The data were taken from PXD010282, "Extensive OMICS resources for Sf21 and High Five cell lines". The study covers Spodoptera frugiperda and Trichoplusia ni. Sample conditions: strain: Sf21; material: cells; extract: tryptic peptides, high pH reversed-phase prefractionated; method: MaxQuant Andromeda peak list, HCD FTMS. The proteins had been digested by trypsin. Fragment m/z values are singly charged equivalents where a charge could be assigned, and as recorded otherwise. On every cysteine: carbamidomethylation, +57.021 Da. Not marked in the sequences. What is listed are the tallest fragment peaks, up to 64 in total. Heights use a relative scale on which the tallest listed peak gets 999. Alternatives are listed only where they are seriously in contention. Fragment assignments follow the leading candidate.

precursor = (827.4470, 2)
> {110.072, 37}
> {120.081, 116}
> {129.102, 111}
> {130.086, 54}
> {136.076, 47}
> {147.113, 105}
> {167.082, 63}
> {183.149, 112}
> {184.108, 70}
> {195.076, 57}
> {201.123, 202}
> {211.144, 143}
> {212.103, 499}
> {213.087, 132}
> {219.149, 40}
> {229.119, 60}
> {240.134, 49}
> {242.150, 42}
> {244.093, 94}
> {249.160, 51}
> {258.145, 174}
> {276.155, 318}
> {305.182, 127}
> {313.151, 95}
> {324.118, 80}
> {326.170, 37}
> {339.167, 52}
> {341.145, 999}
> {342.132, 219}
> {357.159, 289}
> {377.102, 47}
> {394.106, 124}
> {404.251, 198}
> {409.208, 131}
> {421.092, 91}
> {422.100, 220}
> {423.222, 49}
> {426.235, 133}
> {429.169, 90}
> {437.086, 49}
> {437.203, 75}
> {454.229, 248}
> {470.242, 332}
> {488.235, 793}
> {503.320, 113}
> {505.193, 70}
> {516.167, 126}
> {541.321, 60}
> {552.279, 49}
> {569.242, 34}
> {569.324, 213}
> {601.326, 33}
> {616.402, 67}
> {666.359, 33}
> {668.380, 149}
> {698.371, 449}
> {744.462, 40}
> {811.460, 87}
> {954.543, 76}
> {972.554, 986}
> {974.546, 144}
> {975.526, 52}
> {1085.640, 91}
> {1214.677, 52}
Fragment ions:
y1 147.113
y3 305.182
y4 404.251
y5 503.320
y6 616.402
y7 744.462
y9 972.554
y10 1085.640
y11 1214.677
b2 229.119
b3 326.170
y1-H2O 129.102
y1-NH3 130.086
y9-H2O 954.543
a2 201.123
internal-VGT-H2O 240.134
internal-VGT 258.145
internal-PNE 341.145
internal-PMQ 357.159
internal-LPNE 454.229
internal-IPMQ 470.242
internal-PMQLVV 668.380
Best match: DLPNEIPMQLVVGTK
Chance of being right: 0.99
Modifications: none | Elemental formula: C73H124N18O23S | Error: -0.8 ppm | Share of listed intensity explained: 46% | Bond coverage: 11 of 14 | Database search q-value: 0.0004 | From protein: Protein lin-9 homolog isoform X1 (LOC118263932, A0A9R0CX13) | Protein's organism: Spodoptera frugiperda | Neutral mass: 1652.879 Da